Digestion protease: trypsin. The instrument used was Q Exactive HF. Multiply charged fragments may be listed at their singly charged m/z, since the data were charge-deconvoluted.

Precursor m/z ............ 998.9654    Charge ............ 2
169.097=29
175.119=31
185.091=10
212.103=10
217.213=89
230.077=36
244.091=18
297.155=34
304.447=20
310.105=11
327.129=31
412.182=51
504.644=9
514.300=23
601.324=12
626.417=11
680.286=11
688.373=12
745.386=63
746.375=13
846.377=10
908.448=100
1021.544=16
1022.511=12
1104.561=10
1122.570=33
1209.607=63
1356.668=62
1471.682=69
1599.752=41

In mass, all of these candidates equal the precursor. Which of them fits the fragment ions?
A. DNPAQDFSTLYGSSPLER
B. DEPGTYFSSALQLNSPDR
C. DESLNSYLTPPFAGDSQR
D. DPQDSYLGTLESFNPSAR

The answer is A.

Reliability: 0.99
Annotation: y1 175.119, y4 514.300, y5 601.324, y6 688.373, y7 745.386, y8 908.448, y9 1021.544, y10 1122.570, y11 1209.607, y12 1356.668, y13 1471.682, y14 1599.752, b2 230.077, b3 327.129, y10-H2O 1104.561, b3-NH3 310.105, int(PA) 169.097, int(SP) 185.091, int(NP) 212.103, int(QD) 244.091, int(PAQ) 297.155, int(PAQD) 412.182